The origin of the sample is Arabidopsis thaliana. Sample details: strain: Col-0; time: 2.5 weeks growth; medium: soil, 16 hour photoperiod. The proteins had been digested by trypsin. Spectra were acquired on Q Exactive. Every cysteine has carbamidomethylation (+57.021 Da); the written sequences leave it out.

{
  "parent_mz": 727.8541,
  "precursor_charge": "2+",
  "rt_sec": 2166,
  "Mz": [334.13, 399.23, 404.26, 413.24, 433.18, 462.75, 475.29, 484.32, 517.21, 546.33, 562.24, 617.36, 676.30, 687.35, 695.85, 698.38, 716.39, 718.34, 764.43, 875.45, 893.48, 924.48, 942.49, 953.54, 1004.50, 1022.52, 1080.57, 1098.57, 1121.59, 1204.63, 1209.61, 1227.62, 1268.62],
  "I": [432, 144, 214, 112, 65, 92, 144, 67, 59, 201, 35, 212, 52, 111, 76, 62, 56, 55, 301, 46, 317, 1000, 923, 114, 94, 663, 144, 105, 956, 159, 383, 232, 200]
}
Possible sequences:
1. WM[+15.9949]VEEFAAAGISK | near certain, 99%
Mods: oxidation on M2 | Calculated mass: 1453.6912 Da | Mass error: +1.7 ppm | Intensity explained: 43% | Bond coverage: 8 of 12 | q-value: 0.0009
Ion assignments:
y(5) 475.29
y(6) 546.33
b(4) 562.24
y(7) 617.36
parent-CH4SO++ 695.85
y(8) 764.43
y(9) 893.48
y(10)-H2O 1004.50
y(10) 1022.52
y(11) 1121.59
y(12)-CH4SO 1204.63
y(12) 1268.62